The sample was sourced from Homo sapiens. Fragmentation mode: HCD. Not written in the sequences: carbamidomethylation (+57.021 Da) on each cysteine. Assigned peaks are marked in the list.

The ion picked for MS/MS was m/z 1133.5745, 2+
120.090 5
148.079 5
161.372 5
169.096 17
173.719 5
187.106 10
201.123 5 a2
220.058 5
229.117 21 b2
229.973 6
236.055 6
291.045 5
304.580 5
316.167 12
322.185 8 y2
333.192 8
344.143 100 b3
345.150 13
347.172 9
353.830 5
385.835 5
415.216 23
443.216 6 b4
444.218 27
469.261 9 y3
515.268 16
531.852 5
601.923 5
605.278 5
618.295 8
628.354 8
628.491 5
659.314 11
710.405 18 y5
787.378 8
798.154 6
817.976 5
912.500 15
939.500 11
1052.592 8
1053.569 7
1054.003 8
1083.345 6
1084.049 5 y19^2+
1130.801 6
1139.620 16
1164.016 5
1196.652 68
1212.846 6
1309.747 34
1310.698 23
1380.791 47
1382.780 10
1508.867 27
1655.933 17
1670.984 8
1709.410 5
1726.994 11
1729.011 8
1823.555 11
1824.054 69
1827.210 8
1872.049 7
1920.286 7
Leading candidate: VEDVPAFQALGSLNDLQFFR, 0.90
Modified residues: none
Monoisotopic mass: 2265.1430 Da
Bond coverage: 7 of 19
Protein: Zinc-alpha-2-glycoprotein (AZGP1, P25311)
Protein positions: 41-60
Species: Homo sapiens